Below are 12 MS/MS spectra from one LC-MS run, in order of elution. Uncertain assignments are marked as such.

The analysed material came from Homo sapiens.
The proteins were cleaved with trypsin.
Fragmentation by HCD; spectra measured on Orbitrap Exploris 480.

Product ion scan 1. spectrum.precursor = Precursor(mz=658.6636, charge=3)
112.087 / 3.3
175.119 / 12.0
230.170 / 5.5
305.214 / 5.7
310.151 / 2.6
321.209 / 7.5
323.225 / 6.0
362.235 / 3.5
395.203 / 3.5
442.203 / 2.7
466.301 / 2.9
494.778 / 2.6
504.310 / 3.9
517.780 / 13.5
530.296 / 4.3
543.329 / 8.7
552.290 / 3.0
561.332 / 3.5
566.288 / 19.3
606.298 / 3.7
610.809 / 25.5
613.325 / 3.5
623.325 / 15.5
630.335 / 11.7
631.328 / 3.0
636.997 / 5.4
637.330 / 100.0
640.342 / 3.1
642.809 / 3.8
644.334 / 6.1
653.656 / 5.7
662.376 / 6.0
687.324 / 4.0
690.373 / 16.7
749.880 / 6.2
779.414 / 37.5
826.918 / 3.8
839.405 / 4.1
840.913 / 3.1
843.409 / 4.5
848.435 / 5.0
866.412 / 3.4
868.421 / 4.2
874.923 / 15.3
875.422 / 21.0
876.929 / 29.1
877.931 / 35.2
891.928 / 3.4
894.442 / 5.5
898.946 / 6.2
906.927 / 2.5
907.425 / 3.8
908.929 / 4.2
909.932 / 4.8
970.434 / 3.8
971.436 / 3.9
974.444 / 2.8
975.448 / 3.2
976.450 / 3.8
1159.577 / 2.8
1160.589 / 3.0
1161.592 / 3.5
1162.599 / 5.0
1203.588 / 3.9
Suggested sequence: [+304.2071]-GAAGEP[+15.9949]GRDGVPGGP[+15.9949]GMR (confidence 35%) or [+304.2071]-GAAGEP[+15.9949]GRDGVPGGPGM[+15.9949]R (confidence 30%) or other (confidence 35%)
Measured neutral mass: 1972.969 Da
Labelled peaks, taking the likeliest candidate: {"immonium R-NH3": 112.087, "y1+": 175.119, "tag ion": 305.214, "b1+": 362.235, "b3+": 504.310, "b4+": 561.332, "b9++": 566.288, "y13++": 642.809, "b11++": 644.334, "a5+": 662.376, "y7+": 687.324, "b5+": 690.373, "b14++": 749.880, "y9+": 843.409, "b17-NH3++": 891.928}

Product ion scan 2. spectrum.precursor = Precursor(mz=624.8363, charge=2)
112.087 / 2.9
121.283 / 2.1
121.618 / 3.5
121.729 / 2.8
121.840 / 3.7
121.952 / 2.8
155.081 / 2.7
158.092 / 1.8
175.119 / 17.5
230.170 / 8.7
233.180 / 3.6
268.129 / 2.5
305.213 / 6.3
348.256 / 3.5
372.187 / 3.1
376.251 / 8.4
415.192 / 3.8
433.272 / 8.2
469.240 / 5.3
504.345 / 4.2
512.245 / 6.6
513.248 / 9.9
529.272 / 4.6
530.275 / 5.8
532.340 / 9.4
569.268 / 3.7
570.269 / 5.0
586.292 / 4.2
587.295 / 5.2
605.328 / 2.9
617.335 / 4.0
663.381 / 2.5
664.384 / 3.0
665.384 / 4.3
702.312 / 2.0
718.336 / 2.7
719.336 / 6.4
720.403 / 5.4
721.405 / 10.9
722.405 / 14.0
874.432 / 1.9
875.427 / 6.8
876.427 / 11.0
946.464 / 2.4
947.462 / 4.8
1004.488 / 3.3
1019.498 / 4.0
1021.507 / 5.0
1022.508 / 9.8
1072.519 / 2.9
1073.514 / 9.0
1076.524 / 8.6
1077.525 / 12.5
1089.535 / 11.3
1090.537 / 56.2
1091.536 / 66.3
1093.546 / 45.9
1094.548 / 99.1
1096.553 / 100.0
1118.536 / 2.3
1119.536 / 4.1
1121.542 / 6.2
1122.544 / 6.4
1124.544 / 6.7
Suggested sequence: [+304.2071]-AGVMGPP[+15.9949]GSR (confidence 40%) or other (confidence 60%)
Measured neutral mass: 1247.658 Da
Labelled peaks: {"immonium R-NH3": 112.087, "y1-NH3+": 158.092, "y1+": 175.119, "tag ion": 305.213, "a1+": 348.256, "b1+": 376.251, "y4-NH3+": 415.192, "b2+": 433.272, "a3+": 504.345, "y5-NH3+": 512.245, "y5+": 529.272, "b3+": 532.340, "y6-NH3+": 569.268, "y6+": 586.292, "b4+": 663.381, "b5+": 720.403}

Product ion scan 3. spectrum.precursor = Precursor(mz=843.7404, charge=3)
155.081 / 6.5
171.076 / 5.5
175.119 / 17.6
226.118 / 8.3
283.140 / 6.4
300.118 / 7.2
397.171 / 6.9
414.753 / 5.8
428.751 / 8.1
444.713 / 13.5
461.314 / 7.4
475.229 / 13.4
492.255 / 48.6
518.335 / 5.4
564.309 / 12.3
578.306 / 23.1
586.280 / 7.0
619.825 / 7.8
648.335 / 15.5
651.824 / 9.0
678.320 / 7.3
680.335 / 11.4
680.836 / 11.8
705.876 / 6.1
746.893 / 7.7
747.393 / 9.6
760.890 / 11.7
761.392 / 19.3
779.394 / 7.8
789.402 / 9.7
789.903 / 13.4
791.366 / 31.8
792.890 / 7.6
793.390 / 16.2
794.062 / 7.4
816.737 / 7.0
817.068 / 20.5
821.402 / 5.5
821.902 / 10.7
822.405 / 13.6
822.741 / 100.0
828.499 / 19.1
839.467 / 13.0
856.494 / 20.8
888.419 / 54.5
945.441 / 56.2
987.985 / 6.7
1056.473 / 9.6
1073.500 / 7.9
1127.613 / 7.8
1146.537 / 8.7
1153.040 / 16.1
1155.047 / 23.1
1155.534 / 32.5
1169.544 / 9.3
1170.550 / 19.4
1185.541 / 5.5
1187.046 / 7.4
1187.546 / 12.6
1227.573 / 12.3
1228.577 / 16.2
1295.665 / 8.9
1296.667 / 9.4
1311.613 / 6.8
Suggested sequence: [+304.2071]-RGPP[+15.9949]GAP[+15.9949]GEM[+15.9949]GPQGPP[+15.9949]GEP[+15.9949]GFR (confidence 70%) or other (confidence 30%)
Measured neutral mass: 2528.199 Da
Labelled peaks: {"internal GP": 155.081, "internal P[+15.9949]G": 171.076, "y1+": 175.119, "internal PQ": 226.118, "internal GPQ": 283.140, "internal P[+15.9949]GE": 300.118, "internal PP[+15.9949]GE": 397.171, "b6++": 428.751, "y8++": 444.713, "b1+": 461.314, "y4-NH3+": 475.229, "y4+": 492.255, "b2+": 518.335, "b9++": 578.306, "b10++": 651.824, "y6+": 678.320, "b11++": 680.335, "b11++ isotope": 680.836, "y7+": 791.366, "b13++": 792.890, "b14++": 821.402, "b14++ isotope": 821.902, "parent-CH4SO+++": 822.405, "a6+": 828.499, "b6-NH3+": 839.467, "b6+": 856.494, "y8+": 888.419, "y9+": 945.441, "y10-NH3+": 1056.473, "y10+": 1073.500, "b21-NH3++": 1169.544, "y11+": 1170.550, "y12+": 1227.573, "y12+ isotope": 1228.577, "b11-CH4SO+": 1295.665, "b11-CH4SO+ isotope": 1296.667}

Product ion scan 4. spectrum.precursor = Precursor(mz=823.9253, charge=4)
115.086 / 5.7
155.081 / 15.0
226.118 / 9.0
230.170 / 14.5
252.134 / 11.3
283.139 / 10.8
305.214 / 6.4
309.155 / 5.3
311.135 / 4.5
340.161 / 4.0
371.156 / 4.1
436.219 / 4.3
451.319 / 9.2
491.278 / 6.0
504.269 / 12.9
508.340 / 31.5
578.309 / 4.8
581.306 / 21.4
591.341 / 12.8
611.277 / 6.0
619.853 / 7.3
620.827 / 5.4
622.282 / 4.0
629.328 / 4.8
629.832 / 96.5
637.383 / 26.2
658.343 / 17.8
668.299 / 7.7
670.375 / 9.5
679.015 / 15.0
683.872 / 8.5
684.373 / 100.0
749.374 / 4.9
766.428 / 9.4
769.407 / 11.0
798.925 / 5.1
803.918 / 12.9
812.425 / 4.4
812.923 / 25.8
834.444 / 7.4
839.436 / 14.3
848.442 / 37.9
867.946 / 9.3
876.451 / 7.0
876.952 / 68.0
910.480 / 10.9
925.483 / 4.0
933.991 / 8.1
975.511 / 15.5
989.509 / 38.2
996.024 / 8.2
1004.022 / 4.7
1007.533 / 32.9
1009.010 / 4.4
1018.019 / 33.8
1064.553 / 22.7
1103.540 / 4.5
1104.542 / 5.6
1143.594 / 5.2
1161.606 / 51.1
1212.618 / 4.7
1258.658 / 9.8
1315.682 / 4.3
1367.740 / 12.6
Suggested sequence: [+304.2071]-GESGNK[+304.2071]GEP[+15.9949]GSAGPQGPPGPSGEEGK[+304.2071] (confidence 75%) or other (confidence 25%)
Measured neutral mass: 3291.672 Da
Labelled peaks: {"internal GP": 155.081, "internal PQ": 226.118, "internal GPP": 252.134, "internal GPQ": 283.139, "tag ion": 305.214, "internal GPPG": 309.155, "internal GPQG": 340.161, "internal PSGE": 371.156, "internal PPGPS": 436.219, "y1+": 451.319, "b2+": 491.278, "y7++": 504.269, "y2+": 508.340, "b3+": 578.309, "y9++": 581.306, "b6++": 591.341, "b7++": 619.853, "y10-H2O++": 620.827, "y10++": 629.832, "y3+": 637.383, "y11++": 658.343, "b8++": 684.373, "b5+": 749.374, "y4+": 766.428, "b10++": 769.407, "b11-H2O++": 803.918, "b11++": 812.923, "b12-H2O++": 839.436, "b12++": 848.442, "b13-H2O++": 867.946, "b13++": 876.952, "y6+": 910.480, "b14++": 925.483, "b15++": 989.509, "y7+": 1007.533, "b16-H2O++": 1009.010, "b16++": 1018.019, "y8+": 1064.553, "y9+": 1161.606, "y10+": 1258.658, "y11+": 1315.682, "b8+": 1367.740}

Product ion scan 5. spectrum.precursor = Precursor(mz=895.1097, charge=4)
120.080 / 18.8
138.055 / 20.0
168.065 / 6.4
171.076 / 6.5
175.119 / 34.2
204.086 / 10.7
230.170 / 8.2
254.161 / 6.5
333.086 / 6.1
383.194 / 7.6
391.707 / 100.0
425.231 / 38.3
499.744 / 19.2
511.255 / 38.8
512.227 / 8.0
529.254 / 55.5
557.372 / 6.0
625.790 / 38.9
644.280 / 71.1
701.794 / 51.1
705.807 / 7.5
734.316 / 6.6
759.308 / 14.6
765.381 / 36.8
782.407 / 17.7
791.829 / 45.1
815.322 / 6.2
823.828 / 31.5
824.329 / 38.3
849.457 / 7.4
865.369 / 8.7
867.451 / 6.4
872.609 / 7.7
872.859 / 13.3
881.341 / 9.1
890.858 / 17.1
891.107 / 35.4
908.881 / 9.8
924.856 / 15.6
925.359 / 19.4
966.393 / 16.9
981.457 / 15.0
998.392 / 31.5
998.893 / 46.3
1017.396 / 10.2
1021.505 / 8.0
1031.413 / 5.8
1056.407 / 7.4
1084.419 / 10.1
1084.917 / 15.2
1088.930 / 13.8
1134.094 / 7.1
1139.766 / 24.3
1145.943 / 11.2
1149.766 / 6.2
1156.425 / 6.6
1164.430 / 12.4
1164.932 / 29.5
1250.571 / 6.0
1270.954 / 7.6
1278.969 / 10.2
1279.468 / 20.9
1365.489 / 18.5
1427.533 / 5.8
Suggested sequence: [+304.2071]-LRC[+57.0215]N[+0.9840]GDNDC[+57.0215]GDFSDEDDC[+57.0215]ESEPRPPC[+57.0215]R (confidence 99%)
Calculated monoisotopic mass: 3576.4207 Da | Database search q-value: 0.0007 | Protein: Complement component C9 (C9, P02748) | Protein's organism: Homo sapiens | Measured neutral mass: 3576.410 Da | Residues whose order the peaks leave open: L1-N4, G5-D6, N7-D8, C18-E19, S20-E21, P22-R23, P24-C26
Labelled peaks: {"immonium F": 120.080, "y1+": 175.119, "internal PR": 254.161, "internal C[+57.0215]N[+0.9840]G": 333.086, "y6-NH3++": 383.194, "y6++": 391.707, "b4++": 425.231, "y8++": 499.744, "b6++": 511.255, "y4-NH3+": 512.227, "y4+": 529.254, "b2-NH3+": 557.372, "b8++": 625.790, "y10++": 644.280, "y11++": 701.794, "b9++": 705.807, "b10++": 734.316, "y12++": 759.308, "y6-NH3+": 765.381, "y6+": 782.407, "b11++": 791.829, "y13-NH3++": 815.322, "y13++": 823.828, "y13++ isotope": 824.329, "b4+": 849.457, "b12++": 865.369, "y14++": 881.341, "parent-NH3++++": 890.858, "parent-NH3++++ isotope": 891.107, "b13++": 908.881, "y15++": 924.856, "y15++ isotope": 925.359, "b14++": 966.393, "y8-NH3+": 981.457, "y16++": 998.392, "y16++ isotope": 998.893, "b6+": 1021.505, "y18++": 1084.419, "y18++ isotope": 1084.917, "b17++": 1145.943, "y19++": 1164.430, "y19++ isotope": 1164.932, "b8+": 1250.571, "y21++": 1278.969, "y21++ isotope": 1279.468}

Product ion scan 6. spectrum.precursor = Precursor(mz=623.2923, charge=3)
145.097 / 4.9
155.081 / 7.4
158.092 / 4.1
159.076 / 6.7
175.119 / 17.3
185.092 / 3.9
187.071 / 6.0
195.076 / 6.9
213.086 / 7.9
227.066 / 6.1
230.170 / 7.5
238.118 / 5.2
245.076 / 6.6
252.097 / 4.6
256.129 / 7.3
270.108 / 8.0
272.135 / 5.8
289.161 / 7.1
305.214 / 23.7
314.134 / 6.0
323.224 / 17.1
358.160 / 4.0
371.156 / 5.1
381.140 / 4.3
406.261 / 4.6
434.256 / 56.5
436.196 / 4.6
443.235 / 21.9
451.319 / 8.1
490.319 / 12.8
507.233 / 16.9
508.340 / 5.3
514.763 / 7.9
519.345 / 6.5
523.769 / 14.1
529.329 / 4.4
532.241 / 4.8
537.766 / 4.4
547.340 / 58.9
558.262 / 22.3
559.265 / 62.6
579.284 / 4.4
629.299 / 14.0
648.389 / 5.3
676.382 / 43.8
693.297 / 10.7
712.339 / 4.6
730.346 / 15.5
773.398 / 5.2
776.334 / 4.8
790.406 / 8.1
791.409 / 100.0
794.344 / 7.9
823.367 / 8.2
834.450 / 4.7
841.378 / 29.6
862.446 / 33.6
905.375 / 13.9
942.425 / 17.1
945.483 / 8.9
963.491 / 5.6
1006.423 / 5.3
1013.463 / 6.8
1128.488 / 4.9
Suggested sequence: [+304.2071]-ELEDATE[-18.0106]TADAM[+15.9949]NR (confidence 75%) or [+304.2071]-ELEDATET[-18.0106]ADAM[+15.9949]NR (confidence 10%) or other (confidence 15%)
Protein: Myosin-9 (MYH9, P35579) | Protein's organism: Homo sapiens | Measured neutral mass: 1866.855 Da
Labelled peaks, taking the likeliest candidate: {"y1-NH3+": 158.092, "internal DA-CO": 159.076, "y1+": 175.119, "internal TE[-18.0106]-CO": 185.092, "internal DA": 187.071, "internal TE[-18.0106]-H2O": 195.076, "internal TE[-18.0106]": 213.086, "internal ED-H2O": 227.066, "internal ED": 245.076, "y2-NH3+": 272.135, "y2+": 289.161, "tag ion": 305.214, "internal TE[-18.0106]T": 314.134, "internal LED": 358.160, "a1+": 406.261, "b1+": 434.256, "y3+": 436.196, "y4-CH4SO+": 443.235, "y4+": 507.233, "a2+": 519.345, "b2-H2O+": 529.329, "b2+": 547.340, "y5-CH4SO+": 558.262, "y6-CH4SO+": 629.299, "a3+": 648.389, "b3+": 676.382, "y6+": 693.297, "y7-CH4SO+": 730.346, "b4-H2O+": 773.398, "y7-H2O+": 776.334, "b4+": 791.409, "y7+": 794.344, "a5+": 834.450, "y8-CH4SO+": 841.378, "b5+": 862.446, "y8+": 905.375, "y9-CH4SO+": 942.425, "b6-H2O+": 945.483, "b6+": 963.491, "y9+": 1006.423, "y10-CH4SO+": 1013.463, "y11-CH4SO+": 1128.488}

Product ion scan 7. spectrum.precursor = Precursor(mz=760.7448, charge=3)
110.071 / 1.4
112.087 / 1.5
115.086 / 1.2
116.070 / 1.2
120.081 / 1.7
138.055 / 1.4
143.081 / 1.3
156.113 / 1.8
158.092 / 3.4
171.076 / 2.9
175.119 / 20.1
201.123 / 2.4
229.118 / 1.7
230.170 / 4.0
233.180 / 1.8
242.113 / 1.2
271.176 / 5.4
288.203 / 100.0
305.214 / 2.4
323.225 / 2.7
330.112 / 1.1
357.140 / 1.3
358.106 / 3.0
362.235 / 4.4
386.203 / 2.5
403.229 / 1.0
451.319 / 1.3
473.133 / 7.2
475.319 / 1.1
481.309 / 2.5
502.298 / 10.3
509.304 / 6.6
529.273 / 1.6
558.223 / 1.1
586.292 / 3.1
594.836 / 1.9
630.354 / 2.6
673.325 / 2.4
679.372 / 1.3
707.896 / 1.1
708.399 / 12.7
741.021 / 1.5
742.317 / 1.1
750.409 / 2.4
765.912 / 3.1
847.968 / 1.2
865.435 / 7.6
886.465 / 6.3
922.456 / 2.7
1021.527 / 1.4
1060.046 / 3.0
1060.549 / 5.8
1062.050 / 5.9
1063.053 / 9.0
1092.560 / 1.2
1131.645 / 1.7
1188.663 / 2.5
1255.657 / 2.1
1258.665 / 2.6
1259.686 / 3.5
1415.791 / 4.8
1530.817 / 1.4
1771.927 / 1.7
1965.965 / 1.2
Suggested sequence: [+304.2071]-GFP[+15.9949]GADGVAGP[+15.9949]K[+304.2071]GPAGER (confidence 75%) or other (confidence 25%)
Measured neutral mass: 2279.213 Da
Labelled peaks: {"immonium R-NH3": 112.087, "immonium F": 120.081, "y1-NH3+": 158.092, "y1+": 175.119, "internal P[+15.9949]GA": 242.113, "tag ion": 305.214, "internal P[+15.9949]GAD": 357.140, "b1+": 362.235, "a2+": 481.309, "b2+": 509.304, "y5+": 529.273, "y6+": 586.292, "y9++": 594.836, "y10++": 630.354, "b4+": 679.372, "y12++": 708.399, "b5+": 750.409, "y13++": 765.912, "b12++": 847.968, "b6+": 865.435, "y16++": 886.465, "b7+": 922.456, "b8+": 1021.527, "b9+": 1092.560, "y8+": 1131.645, "y9+": 1188.663, "y12+": 1415.791, "y13+": 1530.817, "y16+": 1771.927}

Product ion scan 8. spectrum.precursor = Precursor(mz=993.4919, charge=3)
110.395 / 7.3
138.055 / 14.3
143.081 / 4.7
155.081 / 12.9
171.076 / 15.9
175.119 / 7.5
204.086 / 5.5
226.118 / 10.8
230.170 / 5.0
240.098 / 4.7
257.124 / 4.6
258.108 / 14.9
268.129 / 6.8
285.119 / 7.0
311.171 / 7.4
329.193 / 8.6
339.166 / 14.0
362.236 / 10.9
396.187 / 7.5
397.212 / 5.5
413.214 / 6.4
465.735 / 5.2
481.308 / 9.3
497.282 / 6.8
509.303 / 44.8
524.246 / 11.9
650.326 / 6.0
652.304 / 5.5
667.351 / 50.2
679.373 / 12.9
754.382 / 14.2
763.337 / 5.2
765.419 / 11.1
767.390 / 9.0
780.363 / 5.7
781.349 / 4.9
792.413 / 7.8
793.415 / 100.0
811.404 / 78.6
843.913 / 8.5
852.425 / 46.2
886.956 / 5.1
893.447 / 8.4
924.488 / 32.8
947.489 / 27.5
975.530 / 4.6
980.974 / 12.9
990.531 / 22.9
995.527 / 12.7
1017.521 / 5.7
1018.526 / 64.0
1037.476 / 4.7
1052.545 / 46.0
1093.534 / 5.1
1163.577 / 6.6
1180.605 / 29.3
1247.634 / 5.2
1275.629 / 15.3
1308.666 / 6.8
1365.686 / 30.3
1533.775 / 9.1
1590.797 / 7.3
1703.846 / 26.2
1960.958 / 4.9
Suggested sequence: [+304.2071]-GFP[+15.9949]GNPGAP[+15.9949]GSP[+15.9949]GPAGQQGAIGSP[+15.9949]GPAGPR (confidence 75%) or other (confidence 25%)
Measured neutral mass: 2977.454 Da
Labelled peaks: {"internal P[+15.9949]G-CO": 143.081, "internal PG": 155.081, "internal P[+15.9949]G": 171.076, "y1+": 175.119, "internal PGA": 226.118, "internal P[+15.9949]GS-H2O": 240.098, "internal QQ": 257.124, "internal P[+15.9949]GS": 258.108, "internal P[+15.9949]GP": 268.129, "internal P[+15.9949]GN": 285.119, "y3+": 329.193, "internal PGAP[+15.9949]": 339.166, "b1+": 362.236, "internal PGAP[+15.9949]G": 396.187, "a2+": 481.308, "y5+": 497.282, "b2+": 509.303, "internal P[+15.9949]GPAGQ": 524.246, "y7-NH3+": 650.326, "y7+": 667.351, "b4+": 679.373, "y8+": 754.382, "a5+": 765.419, "y17++": 767.390, "b5+": 793.415, "y9+": 811.404, "y19-NH3++": 843.913, "y19++": 852.425, "y10+": 924.488, "b7+": 947.489, "y22++": 980.974, "a8+": 990.531, "y11+": 995.527, "b8+": 1018.526, "y12+": 1052.545, "y25++": 1093.534, "y13-NH3+": 1163.577, "y13+": 1180.605, "a11+": 1247.634, "b11+": 1275.629, "y14+": 1308.666, "y15+": 1365.686, "y17+": 1533.775, "y18+": 1590.797, "y19+": 1703.846, "y22+": 1960.958}

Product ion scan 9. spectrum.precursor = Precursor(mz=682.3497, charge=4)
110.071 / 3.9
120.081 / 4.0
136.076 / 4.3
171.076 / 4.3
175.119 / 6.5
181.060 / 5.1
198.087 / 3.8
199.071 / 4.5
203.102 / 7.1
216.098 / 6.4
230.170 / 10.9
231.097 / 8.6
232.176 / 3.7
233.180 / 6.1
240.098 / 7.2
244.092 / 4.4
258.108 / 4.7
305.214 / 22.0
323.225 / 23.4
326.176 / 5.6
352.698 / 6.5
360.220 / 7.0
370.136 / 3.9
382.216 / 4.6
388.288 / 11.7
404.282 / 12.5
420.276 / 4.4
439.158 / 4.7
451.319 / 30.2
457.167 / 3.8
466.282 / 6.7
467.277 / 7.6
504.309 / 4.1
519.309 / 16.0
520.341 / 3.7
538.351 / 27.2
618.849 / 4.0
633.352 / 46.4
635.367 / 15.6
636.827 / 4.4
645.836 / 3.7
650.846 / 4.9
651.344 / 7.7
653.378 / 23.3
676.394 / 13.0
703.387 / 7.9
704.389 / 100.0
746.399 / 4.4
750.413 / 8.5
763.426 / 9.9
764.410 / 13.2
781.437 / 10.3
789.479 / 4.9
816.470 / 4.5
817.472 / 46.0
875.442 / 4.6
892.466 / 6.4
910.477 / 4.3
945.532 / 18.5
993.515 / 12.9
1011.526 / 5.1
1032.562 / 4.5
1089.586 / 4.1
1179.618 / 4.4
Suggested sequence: unassigned
Measured neutral mass: 2725.370 Da

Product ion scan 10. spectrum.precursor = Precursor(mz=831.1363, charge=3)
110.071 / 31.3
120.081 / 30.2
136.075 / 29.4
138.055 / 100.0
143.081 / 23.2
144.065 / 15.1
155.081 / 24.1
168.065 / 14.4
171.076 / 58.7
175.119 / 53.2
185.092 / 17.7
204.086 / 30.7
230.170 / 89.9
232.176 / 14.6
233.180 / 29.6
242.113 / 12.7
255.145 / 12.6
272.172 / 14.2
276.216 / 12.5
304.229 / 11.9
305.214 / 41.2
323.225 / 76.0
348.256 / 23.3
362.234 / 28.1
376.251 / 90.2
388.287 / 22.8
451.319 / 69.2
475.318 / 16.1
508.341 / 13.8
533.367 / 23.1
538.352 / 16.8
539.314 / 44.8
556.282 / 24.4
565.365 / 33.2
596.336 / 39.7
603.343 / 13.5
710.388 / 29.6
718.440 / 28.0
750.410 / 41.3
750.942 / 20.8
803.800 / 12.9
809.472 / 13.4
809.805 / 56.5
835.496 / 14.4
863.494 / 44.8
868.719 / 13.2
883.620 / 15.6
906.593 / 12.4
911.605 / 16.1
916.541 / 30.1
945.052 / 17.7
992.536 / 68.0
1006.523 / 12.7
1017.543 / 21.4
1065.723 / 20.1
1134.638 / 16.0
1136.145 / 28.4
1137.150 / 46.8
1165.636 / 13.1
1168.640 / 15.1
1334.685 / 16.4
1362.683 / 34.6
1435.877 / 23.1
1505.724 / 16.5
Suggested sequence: [+304.2071]-AYGPGIEPTGN[+0.9840]M[+15.9949]VK[+304.2071]K[+304.2071] (confidence 90%)
Calculated monoisotopic mass: 2490.3974 Da | Protein: Filamin-A (FLNA, P21333) | Protein's organism: Homo sapiens | Measured neutral mass: 2490.387 Da | Residues whose order the peaks leave open: P4-G5, P8-N11, M12-V13
Labelled peaks: {"immonium Y": 136.075, "tag ion": 305.214, "a1+": 348.256, "b1+": 376.251, "y1+": 451.319, "y4-CH4SO++": 533.367, "b2+": 539.314, "y4++": 565.365, "b3+": 596.336, "b5+": 750.410, "parent-CH4SO+++": 809.805, "a6+": 835.496, "b6+": 863.494, "y2+": 883.620, "b7+": 992.536, "y4-CH4SO+": 1065.723, "a11+": 1334.685, "b11+": 1362.683, "y8-CH4SO+": 1435.877}

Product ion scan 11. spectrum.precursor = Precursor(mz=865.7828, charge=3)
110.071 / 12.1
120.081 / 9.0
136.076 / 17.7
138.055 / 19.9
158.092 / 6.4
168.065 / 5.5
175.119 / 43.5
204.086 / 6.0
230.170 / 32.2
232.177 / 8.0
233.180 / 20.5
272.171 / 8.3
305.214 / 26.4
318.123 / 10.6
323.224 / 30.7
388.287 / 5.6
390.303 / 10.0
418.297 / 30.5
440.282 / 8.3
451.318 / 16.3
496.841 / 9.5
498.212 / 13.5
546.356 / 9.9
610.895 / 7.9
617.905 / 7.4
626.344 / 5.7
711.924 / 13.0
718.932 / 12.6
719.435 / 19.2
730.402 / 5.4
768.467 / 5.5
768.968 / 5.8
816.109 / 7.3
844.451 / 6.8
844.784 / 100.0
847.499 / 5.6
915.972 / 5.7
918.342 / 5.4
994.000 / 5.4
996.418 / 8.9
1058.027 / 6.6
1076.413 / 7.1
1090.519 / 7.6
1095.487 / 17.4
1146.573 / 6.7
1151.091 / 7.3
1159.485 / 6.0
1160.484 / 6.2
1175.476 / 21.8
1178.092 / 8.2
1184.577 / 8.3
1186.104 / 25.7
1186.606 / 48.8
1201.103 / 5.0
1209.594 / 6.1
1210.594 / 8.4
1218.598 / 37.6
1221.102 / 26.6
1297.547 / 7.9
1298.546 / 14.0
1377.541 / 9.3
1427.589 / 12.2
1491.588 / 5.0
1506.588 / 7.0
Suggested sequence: unassigned
Measured neutral mass: 2594.327 Da

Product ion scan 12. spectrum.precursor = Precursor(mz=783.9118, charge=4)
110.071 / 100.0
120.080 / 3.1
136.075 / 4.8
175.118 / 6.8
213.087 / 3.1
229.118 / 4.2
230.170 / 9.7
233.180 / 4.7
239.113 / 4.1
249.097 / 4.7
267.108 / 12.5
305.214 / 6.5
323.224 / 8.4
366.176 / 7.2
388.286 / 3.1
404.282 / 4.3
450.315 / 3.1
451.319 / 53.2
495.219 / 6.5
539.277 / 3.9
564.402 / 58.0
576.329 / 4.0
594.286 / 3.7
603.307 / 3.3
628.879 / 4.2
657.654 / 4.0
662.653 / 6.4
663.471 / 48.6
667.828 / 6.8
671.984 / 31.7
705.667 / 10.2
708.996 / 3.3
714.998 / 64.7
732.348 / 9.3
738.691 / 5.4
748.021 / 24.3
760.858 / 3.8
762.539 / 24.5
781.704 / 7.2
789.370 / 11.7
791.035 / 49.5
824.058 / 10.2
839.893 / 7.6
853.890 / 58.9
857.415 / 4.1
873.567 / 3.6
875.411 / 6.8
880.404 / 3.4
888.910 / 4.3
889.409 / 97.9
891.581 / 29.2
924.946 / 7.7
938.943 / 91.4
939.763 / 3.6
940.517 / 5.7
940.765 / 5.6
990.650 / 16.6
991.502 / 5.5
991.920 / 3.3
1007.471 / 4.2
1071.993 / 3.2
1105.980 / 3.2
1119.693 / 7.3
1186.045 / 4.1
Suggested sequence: [+304.2071]-VGDRN[+0.9840]TEQEEGGEAVHEVEVVIK[+304.2071] (confidence 85%) or other (confidence 15%)
Calculated monoisotopic mass: 3131.6232 Da | Protein: Coagulation factor X (F10, P00742) | Protein's organism: Homo sapiens | Measured neutral mass: 3131.618 Da | Residues whose order the peaks leave open: G2-D3, R4-E7
Labelled peaks: {"immonium H": 110.071, "internal EV": 229.118, "internal HE-CO": 239.113, "internal HE-H2O": 249.097, "internal HE": 267.108, "tag ion": 305.214, "internal VHE": 366.176, "b1+": 404.282, "y1+": 451.319, "internal HEVE": 495.219, "b7++": 539.277, "y2+": 564.402, "b3+": 576.329, "b8++": 603.307, "y8++": 628.879, "y3+": 663.471, "b9++": 667.828, "b16+++": 671.984, "b17+++": 714.998, "b10++": 732.348, "b18+++": 748.021, "b11++": 760.858, "y4+": 762.539, "b12++": 789.370, "b19+++": 791.035, "b20+++": 824.058, "b13++": 853.890, "y5-H2O+": 873.567, "b14-H2O++": 880.404, "b14++": 889.409, "y5+": 891.581, "b15++": 938.943, "y6+": 990.650, "b16++": 1007.471, "b17++": 1071.993, "y7+": 1119.693, "b19++": 1186.045}